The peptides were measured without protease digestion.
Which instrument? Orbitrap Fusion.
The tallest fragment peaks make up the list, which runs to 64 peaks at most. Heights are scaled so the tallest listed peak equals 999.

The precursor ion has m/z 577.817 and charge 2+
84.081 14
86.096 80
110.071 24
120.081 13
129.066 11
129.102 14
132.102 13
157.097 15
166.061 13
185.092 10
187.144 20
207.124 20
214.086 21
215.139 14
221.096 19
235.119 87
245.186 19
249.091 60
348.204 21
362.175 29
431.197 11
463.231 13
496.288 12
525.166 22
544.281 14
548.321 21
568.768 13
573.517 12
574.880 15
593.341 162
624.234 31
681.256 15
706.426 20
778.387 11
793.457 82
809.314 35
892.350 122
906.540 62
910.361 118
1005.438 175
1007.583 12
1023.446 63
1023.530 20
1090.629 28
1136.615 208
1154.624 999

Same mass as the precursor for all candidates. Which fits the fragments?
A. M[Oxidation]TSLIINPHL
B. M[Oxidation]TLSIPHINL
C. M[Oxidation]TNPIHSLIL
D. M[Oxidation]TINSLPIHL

The peptide is M[Oxidation]TLSIPHINL (B). Matches among the b and y ions: 7 for A, 10 for B, 6 for C and 7 for D.

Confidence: 0.99
Matched peaks:
132.102: y1
496.288: y4
593.341: y5
706.426: y6
793.457: y7
906.540: y8
1007.583: y9
249.091: b2
362.175: b3
1023.530: b9
185.092: b2-CH4SO
431.197: b4-H2O
544.281: b5-H2O
778.387: b7-H2O
221.096: a2
1154.624: precursor
348.204: internal IPH
86.096: immonium L/I
110.071: immonium H